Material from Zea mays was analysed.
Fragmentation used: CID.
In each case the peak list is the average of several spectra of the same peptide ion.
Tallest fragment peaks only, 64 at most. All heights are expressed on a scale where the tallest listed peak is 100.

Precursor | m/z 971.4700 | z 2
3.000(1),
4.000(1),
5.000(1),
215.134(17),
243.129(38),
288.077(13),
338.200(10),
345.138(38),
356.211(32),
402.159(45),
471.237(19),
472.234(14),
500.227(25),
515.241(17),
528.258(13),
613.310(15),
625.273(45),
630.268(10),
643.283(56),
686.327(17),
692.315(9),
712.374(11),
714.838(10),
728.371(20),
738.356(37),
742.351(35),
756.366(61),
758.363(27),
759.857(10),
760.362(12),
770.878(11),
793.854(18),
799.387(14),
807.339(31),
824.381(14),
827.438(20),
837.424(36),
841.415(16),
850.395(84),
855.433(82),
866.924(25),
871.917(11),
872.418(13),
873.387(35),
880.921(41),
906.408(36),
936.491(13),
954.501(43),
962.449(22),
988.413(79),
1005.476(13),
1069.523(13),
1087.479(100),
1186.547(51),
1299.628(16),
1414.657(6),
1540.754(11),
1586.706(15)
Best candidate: ELIN[+0.9840]GDLVVDDKDIGYY - 0.99
Modified residues: deamidation on N4; Elemental formula: C87H132N18O32; Monoisotopic mass: 1940.9255 Da; Bonds covered: 15 of 16; Stretches of unproven order: E1-L2
Peak annotations:
3.000(1) unassigned,
4.000(1) unassigned,
5.000(1) unassigned,
215.134(17) a2,
243.129(38) b2,
288.077(13) internal N[+0.9840]GD,
338.200(10) b3-H2O,
345.138(38) y2,
356.211(32) b3,
402.159(45) y3,
471.237(19) b4,
472.234(14) internal DKDI,
500.227(25) unassigned,
515.241(17) y4,
528.258(13) b5,
613.310(15) unassigned,
625.273(45) b6-H2O,
630.268(10) y5,
643.283(56) b6,
686.327(17) unassigned,
692.315(9) unassigned,
712.374(11) unassigned,
714.838(10) unassigned,
728.371(20) a7,
738.356(37) b7-H2O,
742.351(35) unassigned,
756.366(61) b7,
758.363(27) y6,
759.857(10) unassigned,
760.362(12) unassigned,
770.878(11) b14^2,
793.854(18) y14^2,
799.387(14) b15^2,
807.339(31) unassigned,
824.381(14) unassigned,
827.438(20) a8,
837.424(36) b8-H2O,
841.415(16) unassigned,
850.395(84) y15^2,
855.433(82) b8,
866.924(25) unassigned,
871.917(11) b16-H2O^2,
872.418(13) b16-H2O^2 M+1,
873.387(35) y7,
880.921(41) b16^2,
906.408(36) unassigned,
936.491(13) b9-H2O,
954.501(43) b9,
962.449(22) prec-H2O^2,
988.413(79) y8,
1005.476(13) unassigned,
1069.523(13) b10,
1087.479(100) y9,
1186.547(51) y10,
1299.628(16) y11,
1414.657(6) y12,
1540.754(11) b14,
1586.706(15) y14